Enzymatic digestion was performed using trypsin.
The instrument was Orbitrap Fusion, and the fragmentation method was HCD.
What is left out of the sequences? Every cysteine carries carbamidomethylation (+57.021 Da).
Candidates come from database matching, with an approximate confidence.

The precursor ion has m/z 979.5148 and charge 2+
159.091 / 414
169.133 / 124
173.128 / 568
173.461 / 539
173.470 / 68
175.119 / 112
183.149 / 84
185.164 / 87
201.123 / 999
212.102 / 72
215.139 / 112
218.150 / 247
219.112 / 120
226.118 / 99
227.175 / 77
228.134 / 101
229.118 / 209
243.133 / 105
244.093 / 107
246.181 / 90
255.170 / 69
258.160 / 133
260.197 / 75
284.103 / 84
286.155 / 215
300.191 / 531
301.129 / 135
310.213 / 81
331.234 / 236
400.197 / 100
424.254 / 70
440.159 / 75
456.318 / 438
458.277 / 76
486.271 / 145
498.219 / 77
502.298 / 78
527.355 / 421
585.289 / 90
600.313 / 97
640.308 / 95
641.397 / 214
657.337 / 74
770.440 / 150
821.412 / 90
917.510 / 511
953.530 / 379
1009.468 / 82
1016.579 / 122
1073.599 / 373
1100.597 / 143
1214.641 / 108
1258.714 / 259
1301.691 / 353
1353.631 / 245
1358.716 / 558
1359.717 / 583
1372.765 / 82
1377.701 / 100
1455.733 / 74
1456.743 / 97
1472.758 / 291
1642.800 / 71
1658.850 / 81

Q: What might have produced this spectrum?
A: TVVWNGPMGVFENPVLAK (99%)

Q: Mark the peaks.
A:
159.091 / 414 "immonium W"
169.133 / 124 "unknown"
173.128 / 568 "a2"
173.461 / 539 "unknown"
173.470 / 68 "unknown"
175.119 / 112 "unknown"
183.149 / 84 "unknown"
185.164 / 87 "unknown"
201.123 / 999 "b2"
212.102 / 72 "internal-NP"
215.139 / 112 "unknown"
218.150 / 247 "y2"
219.112 / 120 "unknown"
226.118 / 99 "unknown"
227.175 / 77 "unknown"
228.134 / 101 "unknown"
229.118 / 209 "unknown"
243.133 / 105 "unknown"
244.093 / 107 "internal-EN"
246.181 / 90 "unknown"
255.170 / 69 "unknown"
258.160 / 133 "internal-VW-CO"
260.197 / 75 "unknown"
284.103 / 84 "unknown"
286.155 / 215 "internal-VW"
300.191 / 531 "b3"
301.129 / 135 "internal-WN"
310.213 / 81 "internal-PVL"
331.234 / 236 "y3"
400.197 / 100 "internal-VWN"
424.254 / 70 "internal-NPVL"
440.159 / 75 "unknown"
456.318 / 438 "unknown"
458.277 / 76 "a4"
486.271 / 145 "b4"
498.219 / 77 "unknown"
502.298 / 78 "unknown"
527.355 / 421 "y5"
585.289 / 90 "unknown"
600.313 / 97 "b5"
640.308 / 95 "b6-NH3"
641.397 / 214 "y6"
657.337 / 74 "b6"
770.440 / 150 "y7"
821.412 / 90 "y15-NH3++"
917.510 / 511 "y8"
953.530 / 379 "unknown"
1009.468 / 82 "unknown"
1016.579 / 122 "y9"
1073.599 / 373 "y10"
1100.597 / 143 "unknown"
1214.641 / 108 "unknown"
1258.714 / 259 "unknown"
1301.691 / 353 "y12"
1353.631 / 245 "unknown"
1358.716 / 558 "y13"
1359.717 / 583 "y13 isotope"
1372.765 / 82 "unknown"
1377.701 / 100 "unknown"
1455.733 / 74 "y14-NH3"
1456.743 / 97 "y14-NH3 isotope"
1472.758 / 291 "y14"
1642.800 / 71 "unknown"
1658.850 / 81 "y15"

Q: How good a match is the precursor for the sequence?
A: The calculated m/z equals 979.5139; accordingly, the error equals +1.0 ppm.

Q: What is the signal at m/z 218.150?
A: The identity of the m/z 218.150 peak is y2: the last 2 residues (AK), charge 1+.

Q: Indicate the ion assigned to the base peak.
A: At m/z 201.123: b2, corresponding to the first 2 residues (TV), charge 1+.

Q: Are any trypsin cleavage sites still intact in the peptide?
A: None were missed.